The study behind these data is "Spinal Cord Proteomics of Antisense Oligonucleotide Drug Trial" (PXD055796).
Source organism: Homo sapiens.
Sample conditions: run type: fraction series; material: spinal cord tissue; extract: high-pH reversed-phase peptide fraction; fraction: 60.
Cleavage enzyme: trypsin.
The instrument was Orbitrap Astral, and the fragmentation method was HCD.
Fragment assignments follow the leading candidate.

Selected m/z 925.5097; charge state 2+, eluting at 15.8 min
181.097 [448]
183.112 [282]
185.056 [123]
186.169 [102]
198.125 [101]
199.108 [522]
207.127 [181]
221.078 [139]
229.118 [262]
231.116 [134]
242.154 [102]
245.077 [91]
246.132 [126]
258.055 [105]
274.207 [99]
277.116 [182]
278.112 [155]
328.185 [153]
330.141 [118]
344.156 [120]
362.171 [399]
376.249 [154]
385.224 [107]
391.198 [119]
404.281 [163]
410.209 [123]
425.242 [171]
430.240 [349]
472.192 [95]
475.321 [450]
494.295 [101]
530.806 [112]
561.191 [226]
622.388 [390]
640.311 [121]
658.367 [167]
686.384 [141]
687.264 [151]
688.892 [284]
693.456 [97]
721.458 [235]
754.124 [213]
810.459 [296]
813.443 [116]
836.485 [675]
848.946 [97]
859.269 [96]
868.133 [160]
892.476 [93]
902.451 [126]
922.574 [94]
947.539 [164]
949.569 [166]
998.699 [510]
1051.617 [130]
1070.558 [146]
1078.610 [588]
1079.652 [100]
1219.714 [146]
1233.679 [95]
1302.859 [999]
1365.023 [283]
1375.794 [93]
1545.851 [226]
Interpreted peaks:
mz,ion
229.118,y2-H2O
328.185,VDL internal
362.171,FVD internal
376.249,b1
475.321,b2
622.388,b3
721.458,b4
836.485,b5
949.569,b6
1078.610,b7
Proposed peptides:
1. (+304.21)-AVFVDLEPTVIDEV (99%)
Calculated monoisotopic mass: 1849.0045 Da | Intensity explained: 26% | Cleavages seen: 7 of 13 | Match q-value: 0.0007 | Specificity: one end was not made by the enzyme